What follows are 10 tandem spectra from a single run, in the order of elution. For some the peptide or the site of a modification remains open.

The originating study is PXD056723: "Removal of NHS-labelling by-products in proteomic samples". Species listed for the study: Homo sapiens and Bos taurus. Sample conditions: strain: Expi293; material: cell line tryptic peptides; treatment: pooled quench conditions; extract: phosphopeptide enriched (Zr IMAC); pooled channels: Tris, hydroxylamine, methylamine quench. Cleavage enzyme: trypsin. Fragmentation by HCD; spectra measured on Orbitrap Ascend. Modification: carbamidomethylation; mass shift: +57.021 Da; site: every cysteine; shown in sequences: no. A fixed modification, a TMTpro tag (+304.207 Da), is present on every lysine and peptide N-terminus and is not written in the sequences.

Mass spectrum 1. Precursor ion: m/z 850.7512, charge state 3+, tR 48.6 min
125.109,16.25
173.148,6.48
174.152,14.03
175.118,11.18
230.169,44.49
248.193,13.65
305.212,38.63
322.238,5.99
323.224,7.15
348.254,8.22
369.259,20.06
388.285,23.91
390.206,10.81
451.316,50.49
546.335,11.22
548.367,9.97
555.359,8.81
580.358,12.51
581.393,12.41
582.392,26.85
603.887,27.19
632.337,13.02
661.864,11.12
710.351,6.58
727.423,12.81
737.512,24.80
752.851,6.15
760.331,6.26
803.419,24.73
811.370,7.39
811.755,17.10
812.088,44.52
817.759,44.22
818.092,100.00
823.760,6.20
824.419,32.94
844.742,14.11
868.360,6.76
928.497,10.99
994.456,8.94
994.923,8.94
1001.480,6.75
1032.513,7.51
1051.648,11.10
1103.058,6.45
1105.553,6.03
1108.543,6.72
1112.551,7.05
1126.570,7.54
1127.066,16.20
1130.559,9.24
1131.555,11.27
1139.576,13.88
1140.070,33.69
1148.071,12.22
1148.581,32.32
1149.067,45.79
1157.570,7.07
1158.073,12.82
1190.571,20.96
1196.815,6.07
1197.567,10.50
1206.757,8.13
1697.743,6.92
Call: KPSTS[+79.9663]DDSDSNFEK at M+1 (0.50); alternatively KPS[+79.9663]TSDDSDSNFEK at M+1 (0.25); alternatively KPST[+79.9663]SDDSDSNFEK at M+1 (0.15)
Peak assignments under the best match:
125.109,16.25 none
173.148,6.48 none
174.152,14.03 none
175.118,11.18 none
230.169,44.49 none
248.193,13.65 none
305.212,38.63 intact tag
322.238,5.99 none
323.224,7.15 none
348.254,8.22 none
369.259,20.06 b1++
388.285,23.91 none
390.206,10.81 none
451.316,50.49 y1+
546.335,11.22 b5-H3PO4++
548.367,9.97 none
555.359,8.81 none
580.358,12.51 y2+
581.393,12.41 none
582.392,26.85 none
603.887,27.19 none
632.337,13.02 none
661.864,11.12 none
710.351,6.58 b7++
727.423,12.81 y3+
737.512,24.80 b1+
752.851,6.15 none
760.331,6.26 none
803.419,24.73 none
811.370,7.39 b9++
811.755,17.10 none
812.088,44.52 none
817.759,44.22 prec-H3PO4+++
818.092,100.00 prec-H3PO4+++ isotope
823.760,6.20 none
824.419,32.94 none
844.742,14.11 prec-NH3+++
868.360,6.76 none
928.497,10.99 y5+
994.456,8.94 none
994.923,8.94 none
1001.480,6.75 none
1032.513,7.51 none
1051.648,11.10 none
1103.058,6.45 none
1105.553,6.03 none
1108.543,6.72 none
1112.551,7.05 y7-H2O+
1126.570,7.54 none
1127.066,16.20 none
1130.559,9.24 y7+
1131.555,11.27 y7+ isotope
1139.576,13.88 none
1140.070,33.69 none
1148.071,12.22 none
1148.581,32.32 none
1149.067,45.79 none
1157.570,7.07 none
1158.073,12.82 none
1190.571,20.96 none
1196.815,6.07 none
1197.567,10.50 none
1206.757,8.13 none
1697.743,6.92 none

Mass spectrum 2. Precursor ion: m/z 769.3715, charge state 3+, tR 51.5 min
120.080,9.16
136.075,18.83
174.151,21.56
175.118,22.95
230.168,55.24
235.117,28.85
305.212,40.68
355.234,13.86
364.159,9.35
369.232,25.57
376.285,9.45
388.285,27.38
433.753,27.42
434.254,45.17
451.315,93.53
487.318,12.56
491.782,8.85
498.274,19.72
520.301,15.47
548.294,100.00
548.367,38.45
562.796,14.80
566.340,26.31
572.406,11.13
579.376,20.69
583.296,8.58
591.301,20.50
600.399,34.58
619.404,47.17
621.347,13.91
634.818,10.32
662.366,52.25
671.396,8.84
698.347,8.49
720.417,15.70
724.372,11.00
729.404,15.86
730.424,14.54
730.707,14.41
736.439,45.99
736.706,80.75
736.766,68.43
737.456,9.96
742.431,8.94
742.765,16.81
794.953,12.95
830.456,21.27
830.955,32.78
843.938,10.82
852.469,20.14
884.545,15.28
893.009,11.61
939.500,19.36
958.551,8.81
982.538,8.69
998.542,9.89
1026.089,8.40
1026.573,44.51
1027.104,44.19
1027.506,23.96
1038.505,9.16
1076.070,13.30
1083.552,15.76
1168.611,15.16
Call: LS[+79.9663]LHEEEGSSGSEQK at M+1 (0.99)
Modified residues: phosphorylation on S2 | Calculated monoisotopic mass: 2304.1132 Da | Bonds covered: 5 of 14
Peak assignments:
120.080,9.16 none
136.075,18.83 none
174.151,21.56 none
175.118,22.95 none
230.168,55.24 none
235.117,28.85 none
305.212,40.68 intact tag
355.234,13.86 none
364.159,9.35 none
369.232,25.57 b4-H3PO4++
376.285,9.45 none
388.285,27.38 none
433.753,27.42 b5-H3PO4++
434.254,45.17 b5-H3PO4++ isotope
451.315,93.53 y1+
487.318,12.56 b2-H3PO4+
491.782,8.85 none
498.274,19.72 b6-H3PO4++
520.301,15.47 none
548.294,100.00 none
548.367,38.45 none
562.796,14.80 b7-H3PO4++
566.340,26.31 none
572.406,11.13 none
579.376,20.69 y2+
583.296,8.58 none
591.301,20.50 b8-H3PO4++
600.399,34.58 b3-H3PO4+
619.404,47.17 none
621.347,13.91 none
634.818,10.32 b9-H3PO4++
662.366,52.25 none
671.396,8.84 none
698.347,8.49 none
720.417,15.70 none
724.372,11.00 none
729.404,15.86 none
730.424,14.54 none
730.707,14.41 none
736.439,45.99 none
736.706,80.75 none
736.766,68.43 none
737.456,9.96 b4-H3PO4+
742.431,8.94 none
742.765,16.81 none
794.953,12.95 none
830.456,21.27 none
830.955,32.78 none
843.938,10.82 none
852.469,20.14 y5+
884.545,15.28 none
893.009,11.61 none
939.500,19.36 y6+
958.551,8.81 none
982.538,8.69 none
998.542,9.89 none
1026.089,8.40 none
1026.573,44.51 none
1027.104,44.19 none
1027.506,23.96 none
1038.505,9.16 none
1076.070,13.30 none
1083.552,15.76 y8+
1168.611,15.16 none

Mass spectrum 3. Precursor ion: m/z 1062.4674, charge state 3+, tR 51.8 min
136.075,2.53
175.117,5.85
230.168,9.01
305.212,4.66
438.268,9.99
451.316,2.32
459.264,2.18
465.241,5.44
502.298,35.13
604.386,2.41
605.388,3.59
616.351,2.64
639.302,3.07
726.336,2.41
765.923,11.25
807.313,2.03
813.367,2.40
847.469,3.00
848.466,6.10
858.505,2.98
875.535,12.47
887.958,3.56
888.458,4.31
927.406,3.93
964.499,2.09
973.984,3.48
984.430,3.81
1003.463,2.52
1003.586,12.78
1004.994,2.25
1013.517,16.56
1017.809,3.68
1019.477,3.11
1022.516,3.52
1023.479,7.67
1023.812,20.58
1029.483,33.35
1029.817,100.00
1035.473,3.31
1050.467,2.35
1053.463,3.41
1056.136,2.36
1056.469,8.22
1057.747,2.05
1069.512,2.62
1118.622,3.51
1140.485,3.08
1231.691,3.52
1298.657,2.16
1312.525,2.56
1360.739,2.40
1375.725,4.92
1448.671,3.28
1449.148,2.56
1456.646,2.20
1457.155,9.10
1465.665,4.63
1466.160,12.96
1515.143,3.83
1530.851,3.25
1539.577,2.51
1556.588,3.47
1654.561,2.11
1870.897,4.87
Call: CSSSSGGGS[+79.9663]SGDEDGLELDGAPGGGKR at M+1 (0.60); alternatively CSSSSGGGSS[+79.9663]GDEDGLELDGAPGGGKR at M+1 (0.40)
Peak assignments under the best match:
136.075,2.53 none
175.117,5.85 y1+
230.168,9.01 none
305.212,4.66 intact tag
438.268,9.99 y6++
451.316,2.32 none
459.264,2.18 none
465.241,5.44 b1+
502.298,35.13 y8++
604.386,2.41 none
605.388,3.59 none
616.351,2.64 y10++
639.302,3.07 b3+
726.336,2.41 b4+
765.923,11.25 y13++
807.313,2.03 none
813.367,2.40 b5+
847.469,3.00 none
848.466,6.10 none
858.505,2.98 y6-NH3+
875.535,12.47 y6+
887.958,3.56 y15++
888.458,4.31 y15++ isotope
927.406,3.93 b7+
964.499,2.09 none
973.984,3.48 y17++
984.430,3.81 b8+
1003.463,2.52 none
1003.586,12.78 y8+
1004.994,2.25 none
1013.517,16.56 none
1017.809,3.68 none
1019.477,3.11 none
1022.516,3.52 none
1023.479,7.67 none
1023.812,20.58 none
1029.483,33.35 prec-H3PO4+++
1029.817,100.00 prec-H3PO4+++ isotope
1035.473,3.31 none
1050.467,2.35 none
1053.463,3.41 none
1056.136,2.36 prec-H2O+++
1056.469,8.22 prec-NH3+++
1057.747,2.05 none
1069.512,2.62 none
1118.622,3.51 y9+
1140.485,3.08 b10-H3PO4+
1231.691,3.52 y10+
1298.657,2.16 none
1312.525,2.56 b12-H3PO4+
1360.739,2.40 y11+
1375.725,4.92 none
1448.671,3.28 none
1449.148,2.56 none
1456.646,2.20 none
1457.155,9.10 none
1465.665,4.63 none
1466.160,12.96 none
1515.143,3.83 none
1530.851,3.25 y13+
1539.577,2.51 none
1556.588,3.47 b14-H3PO4+
1654.561,2.11 b14+
1870.897,4.87 none

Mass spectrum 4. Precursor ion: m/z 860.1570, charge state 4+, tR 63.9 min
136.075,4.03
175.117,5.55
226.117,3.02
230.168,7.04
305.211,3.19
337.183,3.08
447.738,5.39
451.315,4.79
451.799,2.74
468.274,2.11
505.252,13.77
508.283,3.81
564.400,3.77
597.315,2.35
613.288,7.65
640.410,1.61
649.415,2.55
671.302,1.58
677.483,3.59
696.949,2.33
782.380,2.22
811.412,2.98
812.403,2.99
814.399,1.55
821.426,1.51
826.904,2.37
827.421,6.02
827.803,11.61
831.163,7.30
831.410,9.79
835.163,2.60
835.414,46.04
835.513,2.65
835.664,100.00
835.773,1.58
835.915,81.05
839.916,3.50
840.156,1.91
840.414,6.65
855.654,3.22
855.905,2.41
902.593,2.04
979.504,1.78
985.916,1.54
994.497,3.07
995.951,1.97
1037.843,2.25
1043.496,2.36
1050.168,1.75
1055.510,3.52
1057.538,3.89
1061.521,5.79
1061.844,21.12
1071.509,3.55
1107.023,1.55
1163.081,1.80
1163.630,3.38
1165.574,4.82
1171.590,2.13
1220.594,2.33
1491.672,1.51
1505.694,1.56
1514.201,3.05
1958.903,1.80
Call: YESQLS[+79.9663]TNEEKVDTDDRTEGYLR at M+1 (0.65); alternatively YESQLST[+79.9663]NEEKVDTDDRTEGYLR at M+1 (0.20); alternatively anything else (0.15)
Peak assignments under the best match:
136.075,4.03 immonium Y
175.117,5.55 y1+
226.117,3.02 none
230.168,7.04 none
305.211,3.19 intact tag
337.183,3.08 none
447.738,5.39 y7++
451.315,4.79 none
451.799,2.74 none
468.274,2.11 b1+
505.252,13.77 y8++
508.283,3.81 y4+
564.400,3.77 none
597.315,2.35 b2+
613.288,7.65 y10++
640.410,1.61 none
649.415,2.55 none
671.302,1.58 none
677.483,3.59 none
696.949,2.33 none
782.380,2.22 y17+++
811.412,2.98 none
812.403,2.99 b4+
814.399,1.55 none
821.426,1.51 none
826.904,2.37 none
827.421,6.02 none
827.803,11.61 none
831.163,7.30 none
831.410,9.79 none
835.163,2.60 none
835.414,46.04 prec-H3PO4++++
835.513,2.65 none
835.664,100.00 prec-H3PO4++++ isotope
835.773,1.58 none
835.915,81.05 prec-H3PO4++++ 2nd isotope
839.916,3.50 none
840.156,1.91 none
840.414,6.65 none
855.654,3.22 prec-NH3++++
855.905,2.41 prec-NH3++++ isotope
902.593,2.04 none
979.504,1.78 none
985.916,1.54 none
994.497,3.07 none
995.951,1.97 none
1037.843,2.25 none
1043.496,2.36 none
1050.168,1.75 none
1055.510,3.52 none
1057.538,3.89 b13-H3PO4++
1061.521,5.79 none
1061.844,21.12 none
1071.509,3.55 none
1107.023,1.55 none
1163.081,1.80 none
1163.630,3.38 none
1165.574,4.82 b15-H3PO4++
1171.590,2.13 none
1220.594,2.33 none
1491.672,1.51 none
1505.694,1.56 none
1514.201,3.05 none
1958.903,1.80 none

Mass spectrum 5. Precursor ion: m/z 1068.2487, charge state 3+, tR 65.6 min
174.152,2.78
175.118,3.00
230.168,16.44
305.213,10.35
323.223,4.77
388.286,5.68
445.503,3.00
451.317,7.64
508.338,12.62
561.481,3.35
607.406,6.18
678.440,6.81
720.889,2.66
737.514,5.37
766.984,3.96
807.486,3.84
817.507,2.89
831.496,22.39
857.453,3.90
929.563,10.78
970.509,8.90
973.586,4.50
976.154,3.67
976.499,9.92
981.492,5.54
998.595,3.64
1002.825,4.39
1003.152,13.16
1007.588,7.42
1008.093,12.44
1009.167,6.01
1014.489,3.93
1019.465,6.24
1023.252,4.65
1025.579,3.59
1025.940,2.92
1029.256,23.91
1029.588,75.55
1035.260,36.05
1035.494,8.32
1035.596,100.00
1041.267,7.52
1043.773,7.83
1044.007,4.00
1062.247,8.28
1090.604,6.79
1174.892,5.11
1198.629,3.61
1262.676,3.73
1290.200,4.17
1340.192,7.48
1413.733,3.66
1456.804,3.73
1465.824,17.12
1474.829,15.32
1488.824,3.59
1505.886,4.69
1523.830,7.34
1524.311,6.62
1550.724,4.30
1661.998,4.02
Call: KFSKEEPVSS[+79.9663]GPEEAVGK at M+1 (0.65); alternatively KFSKEEPVS[+79.9663]SGPEEAVGK at M+1 (0.30)
Peak assignments under the best match:
174.152,2.78 none
175.118,3.00 none
230.168,16.44 none
305.213,10.35 intact tag
323.223,4.77 none
388.286,5.68 none
445.503,3.00 none
451.317,7.64 y1+
508.338,12.62 y2+
561.481,3.35 none
607.406,6.18 y3+
678.440,6.81 y4+
720.889,2.66 none
737.514,5.37 b1+
766.984,3.96 b5++
807.486,3.84 y5+
817.507,2.89 none
831.496,22.39 b6++
857.453,3.90 none
929.563,10.78 b8++
970.509,8.90 none
973.586,4.50 none
976.154,3.67 none
976.499,9.92 none
981.492,5.54 none
998.595,3.64 none
1002.825,4.39 none
1003.152,13.16 none
1007.588,7.42 b10-H3PO4++
1008.093,12.44 b10-H3PO4++ isotope
1009.167,6.01 none
1014.489,3.93 none
1019.465,6.24 none
1023.252,4.65 none
1025.579,3.59 none
1025.940,2.92 none
1029.256,23.91 none
1029.588,75.55 none
1035.260,36.05 prec-H3PO4+++
1035.494,8.32 none
1035.596,100.00 prec-H3PO4+++ isotope
1041.267,7.52 none
1043.773,7.83 none
1044.007,4.00 none
1062.247,8.28 prec-NH3+++
1090.604,6.79 y8+
1174.892,5.11 none
1198.629,3.61 none
1262.676,3.73 none
1290.200,4.17 none
1340.192,7.48 none
1413.733,3.66 none
1456.804,3.73 none
1465.824,17.12 none
1474.829,15.32 none
1488.824,3.59 none
1505.886,4.69 none
1523.830,7.34 none
1524.311,6.62 none
1550.724,4.30 none
1661.998,4.02 b6+

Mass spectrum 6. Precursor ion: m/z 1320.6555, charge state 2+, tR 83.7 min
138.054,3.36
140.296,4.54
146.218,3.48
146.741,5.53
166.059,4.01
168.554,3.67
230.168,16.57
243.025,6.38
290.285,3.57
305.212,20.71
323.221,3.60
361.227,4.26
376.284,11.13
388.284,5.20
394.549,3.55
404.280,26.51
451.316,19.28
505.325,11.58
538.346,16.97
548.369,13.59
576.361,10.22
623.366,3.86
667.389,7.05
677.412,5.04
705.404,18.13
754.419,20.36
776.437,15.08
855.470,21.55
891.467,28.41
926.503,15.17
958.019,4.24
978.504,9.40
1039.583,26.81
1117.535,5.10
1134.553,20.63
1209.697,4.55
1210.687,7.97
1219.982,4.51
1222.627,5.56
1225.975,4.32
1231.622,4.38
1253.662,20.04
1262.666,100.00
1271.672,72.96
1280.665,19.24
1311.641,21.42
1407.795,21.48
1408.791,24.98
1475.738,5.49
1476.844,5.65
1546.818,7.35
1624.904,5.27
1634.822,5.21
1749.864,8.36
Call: VTAEADSSS[+79.9663]PTGILATSESK at M+1 (0.85); alternatively VTAEADSS[+79.9663]SPTGILATSESK at M+1 (0.15)
Modified residues: phosphorylation on S9 | Calculated monoisotopic mass: 2638.3236 Da | Bonds covered: 16 of 19
Peak assignments under the best match:
138.054,3.36 none
140.296,4.54 none
146.218,3.48 none
146.741,5.53 none
166.059,4.01 none
168.554,3.67 none
230.168,16.57 none
243.025,6.38 none
290.285,3.57 none
305.212,20.71 intact tag
323.221,3.60 none
361.227,4.26 none
376.284,11.13 a1+
388.284,5.20 none
394.549,3.55 none
404.280,26.51 b1+
451.316,19.28 y1+
505.325,11.58 b2+
538.346,16.97 y2+
548.369,13.59 a3+
576.361,10.22 b3+
623.366,3.86 none
667.389,7.05 y3+
677.412,5.04 a4+
705.404,18.13 b4+
754.419,20.36 y4+
776.437,15.08 b5+
855.470,21.55 y5+
891.467,28.41 b6+
926.503,15.17 y6+
958.019,4.24 none
978.504,9.40 b7+
1039.583,26.81 y7+
1117.535,5.10 none
1134.553,20.63 b9-H3PO4+
1209.697,4.55 y9+
1210.687,7.97 none
1219.982,4.51 none
1222.627,5.56 none
1225.975,4.32 none
1231.622,4.38 none
1253.662,20.04 none
1262.666,100.00 none
1271.672,72.96 none
1280.665,19.24 none
1311.641,21.42 prec-NH3++
1407.795,21.48 y11+
1408.791,24.98 y11+ isotope
1475.738,5.49 none
1476.844,5.65 none
1546.818,7.35 none
1624.904,5.27 none
1634.822,5.21 none
1749.864,8.36 none

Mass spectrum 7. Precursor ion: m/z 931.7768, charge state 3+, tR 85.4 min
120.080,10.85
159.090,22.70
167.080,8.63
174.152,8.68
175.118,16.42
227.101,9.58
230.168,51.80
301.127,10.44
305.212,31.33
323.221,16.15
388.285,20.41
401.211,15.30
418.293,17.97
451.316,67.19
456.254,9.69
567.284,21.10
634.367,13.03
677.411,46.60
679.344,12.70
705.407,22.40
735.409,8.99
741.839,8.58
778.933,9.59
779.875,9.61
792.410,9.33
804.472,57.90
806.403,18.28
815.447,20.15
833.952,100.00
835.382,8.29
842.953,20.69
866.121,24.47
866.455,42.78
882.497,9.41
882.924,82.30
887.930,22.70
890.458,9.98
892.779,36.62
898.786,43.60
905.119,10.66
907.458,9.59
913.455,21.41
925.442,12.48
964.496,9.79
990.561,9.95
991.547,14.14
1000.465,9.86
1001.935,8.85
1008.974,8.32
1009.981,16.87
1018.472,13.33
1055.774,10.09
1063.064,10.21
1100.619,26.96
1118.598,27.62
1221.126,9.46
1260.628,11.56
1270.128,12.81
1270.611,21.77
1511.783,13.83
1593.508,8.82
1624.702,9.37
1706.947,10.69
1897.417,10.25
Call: LSEAVWQPEEHYSSS[+79.9663]PEK at M+2 (0.70); alternatively LSEAVWQPEEHYS[+79.9663]SSPEK at M+2 (0.15); alternatively LSEAVWQPEEHYSS[+79.9663]SPEK at M+2 (0.05)
Peak assignments under the best match:
120.080,10.85 none
159.090,22.70 immonium W
167.080,8.63 none
174.152,8.68 none
175.118,16.42 none
227.101,9.58 none
230.168,51.80 none
301.127,10.44 none
305.212,31.33 intact tag
323.221,16.15 none
388.285,20.41 none
401.211,15.30 none
418.293,17.97 b1+
451.316,67.19 y1+
456.254,9.69 none
567.284,21.10 none
634.367,13.03 b3+
677.411,46.60 y3+
679.344,12.70 none
705.407,22.40 b4+
735.409,8.99 none
741.839,8.58 none
778.933,9.59 none
779.875,9.61 none
792.410,9.33 none
804.472,57.90 b5+
806.403,18.28 none
815.447,20.15 none
833.952,100.00 none
835.382,8.29 none
842.953,20.69 none
866.121,24.47 none
866.455,42.78 none
882.497,9.41 none
882.924,82.30 none
887.930,22.70 none
890.458,9.98 none
892.779,36.62 none
898.786,43.60 none
905.119,10.66 none
907.458,9.59 none
913.455,21.41 none
925.442,12.48 prec-NH3+++
964.496,9.79 none
990.561,9.95 b6+
991.547,14.14 none
1000.465,9.86 y6-H2O+
1001.935,8.85 none
1008.974,8.32 b15-H3PO4++
1009.981,16.87 none
1018.472,13.33 y6+
1055.774,10.09 none
1063.064,10.21 none
1100.619,26.96 none
1118.598,27.62 b7+
1221.126,9.46 none
1260.628,11.56 none
1270.128,12.81 none
1270.611,21.77 none
1511.783,13.83 none
1593.508,8.82 none
1624.702,9.37 none
1706.947,10.69 none
1897.417,10.25 none

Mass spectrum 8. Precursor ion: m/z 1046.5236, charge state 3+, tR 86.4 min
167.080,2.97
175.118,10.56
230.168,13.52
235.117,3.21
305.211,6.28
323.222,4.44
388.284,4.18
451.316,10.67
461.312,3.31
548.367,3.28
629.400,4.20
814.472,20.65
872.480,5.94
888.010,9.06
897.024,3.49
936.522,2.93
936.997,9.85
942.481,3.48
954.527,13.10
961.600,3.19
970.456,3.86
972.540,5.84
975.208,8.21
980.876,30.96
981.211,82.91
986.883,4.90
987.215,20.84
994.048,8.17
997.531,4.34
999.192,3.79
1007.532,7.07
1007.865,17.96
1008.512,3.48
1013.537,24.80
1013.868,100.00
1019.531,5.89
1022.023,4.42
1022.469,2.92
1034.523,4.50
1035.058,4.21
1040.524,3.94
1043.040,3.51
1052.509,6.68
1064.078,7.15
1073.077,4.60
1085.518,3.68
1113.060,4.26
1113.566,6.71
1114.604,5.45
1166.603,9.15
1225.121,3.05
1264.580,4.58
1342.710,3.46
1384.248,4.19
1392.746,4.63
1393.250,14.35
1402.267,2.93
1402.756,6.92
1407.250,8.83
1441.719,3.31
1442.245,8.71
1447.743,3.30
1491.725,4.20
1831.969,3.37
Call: RVS[+79.9663]QDLEVEKPDAS[+79.9663]PTSLQLR at M+1 (0.90)
Modified residues: phosphorylation on S3 and phosphorylation on S14 | Calculated monoisotopic mass: 3135.5864 Da | Bonds covered: 6 of 20
Peak assignments:
167.080,2.97 none
175.118,10.56 y1+
230.168,13.52 none
235.117,3.21 none
305.211,6.28 intact tag
323.222,4.44 none
388.284,4.18 none
451.316,10.67 none
461.312,3.31 b1+
548.367,3.28 none
629.400,4.20 b3-H3PO4+
814.472,20.65 y7+
872.480,5.94 b5-H3PO4+
888.010,9.06 b10-H3PO4++
897.024,3.49 none
936.522,2.93 none
936.997,9.85 b10++
942.481,3.48 none
954.527,13.10 y9-H3PO4+
961.600,3.19 none
970.456,3.86 b5+
972.540,5.84 none
975.208,8.21 none
980.876,30.96 none
981.211,82.91 none
986.883,4.90 none
987.215,20.84 none
994.048,8.17 b12-H3PO4++
997.531,4.34 none
999.192,3.79 none
1007.532,7.07 none
1007.865,17.96 none
1008.512,3.48 none
1013.537,24.80 prec-H3PO4+++
1013.868,100.00 prec-H3PO4+++ isotope
1019.531,5.89 none
1022.023,4.42 none
1022.469,2.92 none
1034.523,4.50 b12-NH3++
1035.058,4.21 none
1040.524,3.94 prec-NH3+++
1043.040,3.51 b12++
1052.509,6.68 y9+
1064.078,7.15 none
1073.077,4.60 none
1085.518,3.68 none
1113.060,4.26 b14-H3PO4++
1113.566,6.71 b14-H3PO4++ isotope
1114.604,5.45 b7-H3PO4+
1166.603,9.15 y11-H3PO4+
1225.121,3.05 none
1264.580,4.58 y11+
1342.710,3.46 b9-H3PO4+
1384.248,4.19 none
1392.746,4.63 none
1393.250,14.35 none
1402.267,2.93 none
1402.756,6.92 none
1407.250,8.83 none
1441.719,3.31 none
1442.245,8.71 none
1447.743,3.30 none
1491.725,4.20 none
1831.969,3.37 none

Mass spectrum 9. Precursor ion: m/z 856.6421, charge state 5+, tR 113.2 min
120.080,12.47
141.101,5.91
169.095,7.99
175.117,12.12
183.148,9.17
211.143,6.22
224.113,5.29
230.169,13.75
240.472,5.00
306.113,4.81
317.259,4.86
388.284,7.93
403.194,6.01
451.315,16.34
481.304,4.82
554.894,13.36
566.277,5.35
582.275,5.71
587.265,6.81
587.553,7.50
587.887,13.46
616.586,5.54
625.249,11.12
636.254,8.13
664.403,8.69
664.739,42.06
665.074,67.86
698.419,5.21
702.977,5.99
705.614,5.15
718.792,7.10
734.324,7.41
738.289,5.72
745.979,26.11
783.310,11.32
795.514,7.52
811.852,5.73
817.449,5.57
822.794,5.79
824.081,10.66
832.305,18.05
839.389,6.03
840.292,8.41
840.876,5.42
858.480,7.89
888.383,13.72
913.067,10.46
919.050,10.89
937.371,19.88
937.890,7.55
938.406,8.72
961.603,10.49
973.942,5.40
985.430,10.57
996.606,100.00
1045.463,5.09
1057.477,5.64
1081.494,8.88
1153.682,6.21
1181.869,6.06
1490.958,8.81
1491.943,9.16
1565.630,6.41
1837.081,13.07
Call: HDS[+79.9663]SGSGHS[+79.9663]AFEPLVASGVPASFVPKPGSLKR at M+1 (0.20); alternatively HDS[+79.9663]SGS[+79.9663]GHSAFEPLVASGVPASFVPKPGSLKR at M+1 (0.15); alternatively HDSS[+79.9663]GSGHS[+79.9663]AFEPLVASGVPASFVPKPGSLKR at M+1 (0.15); alternatively HDSS[+79.9663]GS[+79.9663]GHSAFEPLVASGVPASFVPKPGSLKR at M+1 (0.15); alternatively anything else (0.35)
Peak assignments under the best match:
120.080,12.47 immonium F
141.101,5.91 int PA-CO
169.095,7.99 int PA
175.117,12.12 y1+
183.148,9.17 int PL-CO
211.143,6.22 int PL
224.113,5.29 none
230.169,13.75 none
240.472,5.00 none
306.113,4.81 none
317.259,4.86 none
388.284,7.93 none
403.194,6.01 int PASF
451.315,16.34 none
481.304,4.82 y6++
554.894,13.36 none
566.277,5.35 none
582.275,5.71 none
587.265,6.81 none
587.553,7.50 b13+++
587.887,13.46 b13+++ isotope
616.586,5.54 none
625.249,11.12 b14+++
636.254,8.13 none
664.403,8.69 none
664.739,42.06 y13+++
665.074,67.86 y13+++ isotope
698.419,5.21 none
702.977,5.99 none
705.614,5.15 none
718.792,7.10 b11-H3PO4++
734.324,7.41 none
738.289,5.72 none
745.979,26.11 y8++
783.310,11.32 b12-H3PO4++
795.514,7.52 y9++
811.852,5.73 none
817.449,5.57 none
822.794,5.79 none
824.081,10.66 none
832.305,18.05 b12++
839.389,6.03 none
840.292,8.41 none
840.876,5.42 none
858.480,7.89 none
888.383,13.72 b14-H3PO4++
913.067,10.46 none
919.050,10.89 none
937.371,19.88 b14++
937.890,7.55 none
938.406,8.72 none
961.603,10.49 y6+
973.942,5.40 none
985.430,10.57 none
996.606,100.00 y13++
1045.463,5.09 b18-H3PO4++
1057.477,5.64 none
1081.494,8.88 none
1153.682,6.21 y17++
1181.869,6.06 none
1490.958,8.81 y8+
1491.943,9.16 none
1565.630,6.41 b12-H3PO4+
1837.081,13.07 none

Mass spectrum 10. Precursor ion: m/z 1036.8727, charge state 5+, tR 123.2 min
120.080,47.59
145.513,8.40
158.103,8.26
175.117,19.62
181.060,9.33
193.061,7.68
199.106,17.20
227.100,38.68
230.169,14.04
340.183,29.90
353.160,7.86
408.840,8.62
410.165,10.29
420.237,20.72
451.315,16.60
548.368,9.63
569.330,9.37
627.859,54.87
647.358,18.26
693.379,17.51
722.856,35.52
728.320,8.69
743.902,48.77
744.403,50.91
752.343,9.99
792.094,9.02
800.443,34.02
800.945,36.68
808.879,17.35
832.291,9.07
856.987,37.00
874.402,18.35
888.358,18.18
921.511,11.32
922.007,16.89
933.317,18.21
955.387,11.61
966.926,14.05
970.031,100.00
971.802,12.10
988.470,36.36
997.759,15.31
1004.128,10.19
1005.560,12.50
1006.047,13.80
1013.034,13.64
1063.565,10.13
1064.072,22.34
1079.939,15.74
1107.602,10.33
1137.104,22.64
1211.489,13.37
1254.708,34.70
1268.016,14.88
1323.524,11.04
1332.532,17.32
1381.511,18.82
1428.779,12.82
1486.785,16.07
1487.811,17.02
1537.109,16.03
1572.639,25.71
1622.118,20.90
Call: DQCCSGKGDMS[+79.9663]DEDDENEFFDAPEIITMPENLGHKR at M+1 (0.50); alternatively DQCCSGKGDMS[+79.9663]DEDDEN[+0.9840]EFFDAPEIITMPENLGHKR (0.40)
Peak assignments under the best match:
120.080,47.59 immonium F
145.513,8.40 none
158.103,8.26 none
175.117,19.62 y1+
181.060,9.33 none
193.061,7.68 none
199.106,17.20 int PE-CO
227.100,38.68 int PE
230.169,14.04 none
340.183,29.90 int PEI
353.160,7.86 none
408.840,8.62 none
410.165,10.29 int FFD
420.237,20.72 b1+
451.315,16.60 none
548.368,9.63 none
569.330,9.37 none
627.859,54.87 y8++
647.358,18.26 none
693.379,17.51 y9++
722.856,35.52 b7++
728.320,8.69 none
743.902,48.77 y10++
744.403,50.91 y10++ isotope
752.343,9.99 none
792.094,9.02 none
800.443,34.02 y11++
800.945,36.68 y11++ isotope
808.879,17.35 b9++
832.291,9.07 none
856.987,37.00 y12++
874.402,18.35 b10++
888.358,18.18 none
921.511,11.32 y13++
922.007,16.89 y13++ isotope
933.317,18.21 none
955.387,11.61 b5+
966.926,14.05 none
970.031,100.00 y14++
971.802,12.10 none
988.470,36.36 none
997.759,15.31 none
1004.128,10.19 none
1005.560,12.50 none
1006.047,13.80 none
1013.034,13.64 none
1063.565,10.13 none
1064.072,22.34 none
1079.939,15.74 b13++
1107.602,10.33 none
1137.104,22.64 none
1211.489,13.37 none
1254.708,34.70 y8+
1268.016,14.88 none
1323.524,11.04 none
1332.532,17.32 none
1381.511,18.82 none
1428.779,12.82 none
1486.785,16.07 y10+
1487.811,17.02 none
1537.109,16.03 none
1572.639,25.71 none
1622.118,20.90 none